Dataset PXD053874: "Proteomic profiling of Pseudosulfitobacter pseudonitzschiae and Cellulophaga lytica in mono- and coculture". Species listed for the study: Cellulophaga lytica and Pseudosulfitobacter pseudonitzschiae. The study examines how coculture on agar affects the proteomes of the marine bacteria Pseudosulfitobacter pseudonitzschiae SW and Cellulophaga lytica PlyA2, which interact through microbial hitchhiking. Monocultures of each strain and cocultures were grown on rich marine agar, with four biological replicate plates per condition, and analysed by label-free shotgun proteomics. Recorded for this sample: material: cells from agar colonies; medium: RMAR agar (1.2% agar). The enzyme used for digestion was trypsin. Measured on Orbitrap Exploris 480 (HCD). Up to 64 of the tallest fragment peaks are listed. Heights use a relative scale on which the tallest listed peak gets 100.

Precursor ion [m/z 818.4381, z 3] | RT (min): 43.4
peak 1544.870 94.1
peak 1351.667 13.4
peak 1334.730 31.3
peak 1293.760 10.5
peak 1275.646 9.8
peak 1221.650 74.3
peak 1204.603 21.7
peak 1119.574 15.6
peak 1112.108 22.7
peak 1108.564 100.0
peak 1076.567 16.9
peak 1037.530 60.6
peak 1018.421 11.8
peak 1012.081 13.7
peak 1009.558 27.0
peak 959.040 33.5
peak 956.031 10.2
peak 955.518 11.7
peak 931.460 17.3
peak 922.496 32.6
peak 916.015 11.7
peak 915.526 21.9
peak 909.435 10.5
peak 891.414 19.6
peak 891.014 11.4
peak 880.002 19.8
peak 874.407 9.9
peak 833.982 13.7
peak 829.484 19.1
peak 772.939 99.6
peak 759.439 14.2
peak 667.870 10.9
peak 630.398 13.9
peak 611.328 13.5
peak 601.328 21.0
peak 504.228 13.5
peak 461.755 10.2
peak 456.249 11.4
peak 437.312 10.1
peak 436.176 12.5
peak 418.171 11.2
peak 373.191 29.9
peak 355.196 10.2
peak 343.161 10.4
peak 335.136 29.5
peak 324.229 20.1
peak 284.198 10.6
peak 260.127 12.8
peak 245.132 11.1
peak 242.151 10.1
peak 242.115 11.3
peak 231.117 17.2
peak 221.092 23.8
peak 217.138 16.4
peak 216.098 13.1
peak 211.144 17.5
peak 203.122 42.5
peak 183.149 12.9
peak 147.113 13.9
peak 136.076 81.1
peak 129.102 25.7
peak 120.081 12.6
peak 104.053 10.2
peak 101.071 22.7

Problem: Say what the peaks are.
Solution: 147.11 is y1 +K, 630.40 is y5, 759.44 is y6 +E, 922.50 is y7 +Y, 461.76 is y7 2+, 1037.53 is y8 +D, 1108.56 is y9 +A, 1221.65 is y10 +L, 611.33 is y10 2+, 1334.73 is y11 +L, 667.87 is y11 2+, 1544.87 is y13 +PL, 772.94 is y13 2+, 829.48 is y14 2+ +L, 880.00 is y15 2+ +T, 915.53 is y16 2+ +A, 959.04 is y17 2+ +S, 1009.56 is y18 2+ +T, 221.09 is b2 +YG, 335.14 is b3 +N, 909.44 is b9, 1119.57 is b11 +PL, 129.10 is y1-H2O, 418.17 is b4-H2O, 891.41 is b9-H2O, 183.15 is int. LP-CO, 211.14 is int. LP, 216.10 is int. NT, 242.12 is int. TSA-H2O, 242.15 is int. QL, 260.13 is int. TSA, 324.23 is int. LPL, 437.31 is int. LPLL, 101.07 is imm. Q, 136.08 is imm. Y

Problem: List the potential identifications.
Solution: {"YGNTTSATLPLLLADYENQLKK": "almost certain"}